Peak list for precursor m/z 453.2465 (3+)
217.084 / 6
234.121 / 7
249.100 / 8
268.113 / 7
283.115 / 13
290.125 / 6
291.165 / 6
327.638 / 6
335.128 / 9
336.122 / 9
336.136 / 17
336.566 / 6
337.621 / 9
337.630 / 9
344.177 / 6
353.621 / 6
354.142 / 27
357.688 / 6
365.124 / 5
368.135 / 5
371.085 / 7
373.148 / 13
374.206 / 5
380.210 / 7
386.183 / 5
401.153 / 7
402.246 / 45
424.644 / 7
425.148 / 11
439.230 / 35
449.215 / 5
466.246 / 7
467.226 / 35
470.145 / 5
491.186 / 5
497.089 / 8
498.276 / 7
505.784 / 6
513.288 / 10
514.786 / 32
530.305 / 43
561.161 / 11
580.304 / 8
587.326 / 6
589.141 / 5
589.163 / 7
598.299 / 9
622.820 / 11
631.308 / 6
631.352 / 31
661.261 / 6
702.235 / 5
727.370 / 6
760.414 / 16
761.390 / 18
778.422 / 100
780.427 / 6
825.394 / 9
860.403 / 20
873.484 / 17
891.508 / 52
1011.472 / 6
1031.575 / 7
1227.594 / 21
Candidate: ISEHIFTQLNR (0.99)
Modified residues: none | Formula: C60H96N18O18 | Mass error: +2.0 ppm | Matched intensity: 60% | Bonds covered: 7 of 10 | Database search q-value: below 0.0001 | Protein match: Phosphoribosylaminoimidazole-succinocarboxamide synthase (purC, Q57DR3) | Location: 53-63 | Protein's organism: Brucella abortus | Order not shown by the fragments: S2-E3, L9-R11
Peak assignments: internal SE at 217.084, internal SEH at 354.142, y3 at 402.246, a4 at 439.230, b4-H2O at 449.215, b4 at 467.226, y8-H2O(2+) at 505.784, y8(2+) at 514.786, y4 at 530.305, b5 at 580.304, y10(2+) at 622.820, y5 at 631.352, b6 at 727.370, y6-H2O at 760.414, y6-NH3 at 761.390, y6 at 778.422, y7-H2O at 873.484, y7 at 891.508, y10-NH3 at 1227.594

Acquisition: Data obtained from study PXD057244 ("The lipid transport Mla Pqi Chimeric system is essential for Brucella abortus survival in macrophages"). Taxonomy: Brucella abortus. Digestion protease: trypsin. Which instrument? timsTOF Pro.